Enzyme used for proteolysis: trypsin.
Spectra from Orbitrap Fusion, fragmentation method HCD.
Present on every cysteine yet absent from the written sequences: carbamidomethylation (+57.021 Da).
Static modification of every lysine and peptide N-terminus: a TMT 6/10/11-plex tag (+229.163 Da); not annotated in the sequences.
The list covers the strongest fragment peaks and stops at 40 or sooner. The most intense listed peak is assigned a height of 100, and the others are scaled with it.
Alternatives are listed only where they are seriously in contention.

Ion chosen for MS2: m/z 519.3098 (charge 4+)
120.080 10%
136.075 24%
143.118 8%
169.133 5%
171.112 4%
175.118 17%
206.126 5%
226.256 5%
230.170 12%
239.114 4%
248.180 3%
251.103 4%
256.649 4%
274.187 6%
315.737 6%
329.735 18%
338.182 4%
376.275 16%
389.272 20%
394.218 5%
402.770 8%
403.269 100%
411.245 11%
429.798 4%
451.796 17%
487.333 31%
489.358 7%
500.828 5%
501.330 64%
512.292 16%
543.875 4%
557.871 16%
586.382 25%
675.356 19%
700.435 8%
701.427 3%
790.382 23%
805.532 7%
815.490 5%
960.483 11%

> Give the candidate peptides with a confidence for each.
KAFPVLGIDYTHVR
ID confidence: 0.99

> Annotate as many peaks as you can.
m/z 120.080: F immonium
m/z 136.075: Y immonium
m/z 143.118: internal LG-CO
m/z 171.112: internal LG
m/z 175.118: y_1
m/z 206.126: y_3++
m/z 230.170: intact tag
m/z 239.114: internal TH
m/z 256.649: y_4++
m/z 274.187: y_2
m/z 329.735: b_2++
m/z 338.182: y_5++
m/z 394.218: y_3-NH3
m/z 403.269: b_3++
m/z 411.245: y_3
m/z 451.796: b_4++
m/z 501.330: b_5++
m/z 512.292: y_4
m/z 557.871: b_6++
m/z 586.382: b_7++
m/z 675.356: y_5
m/z 700.435: b_9++
m/z 790.382: y_6
m/z 805.532: b_3
m/z 960.483: y_8

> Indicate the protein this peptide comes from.
Sodium/hydrogen exchanger 1 (SLC9A1, P19634), residues 87 to 100.